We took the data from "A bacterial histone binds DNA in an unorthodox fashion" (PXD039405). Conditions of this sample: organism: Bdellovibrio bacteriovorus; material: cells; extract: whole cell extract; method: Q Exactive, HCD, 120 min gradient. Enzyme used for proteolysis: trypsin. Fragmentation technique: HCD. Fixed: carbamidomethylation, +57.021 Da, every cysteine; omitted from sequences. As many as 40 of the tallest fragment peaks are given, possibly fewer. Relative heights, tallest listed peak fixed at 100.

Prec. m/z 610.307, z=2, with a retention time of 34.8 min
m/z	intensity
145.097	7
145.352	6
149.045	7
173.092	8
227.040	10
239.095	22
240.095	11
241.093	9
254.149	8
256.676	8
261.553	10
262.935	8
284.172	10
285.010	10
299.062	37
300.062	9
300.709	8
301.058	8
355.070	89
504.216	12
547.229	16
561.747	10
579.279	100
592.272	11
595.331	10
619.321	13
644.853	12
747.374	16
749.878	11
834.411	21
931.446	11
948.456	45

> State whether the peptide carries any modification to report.
No, nothing to report.

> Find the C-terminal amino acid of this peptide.
Lysine, K.

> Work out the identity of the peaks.
* 145.097 = a(2)
* 173.092 = b(2)
* 254.149 = b(3)-H2O
* 284.172 = y(2)
* 619.321 = y(5)
* 747.374 = y(6)
* 834.411 = y(7)
* 948.456 = y(8)

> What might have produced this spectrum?
ATVNSQAYTHK (very high, 99%)

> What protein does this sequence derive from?
Glutamate racemase (murI, Q6MM65, Bdellovibrio bacteriovorus), residues 120 to 130.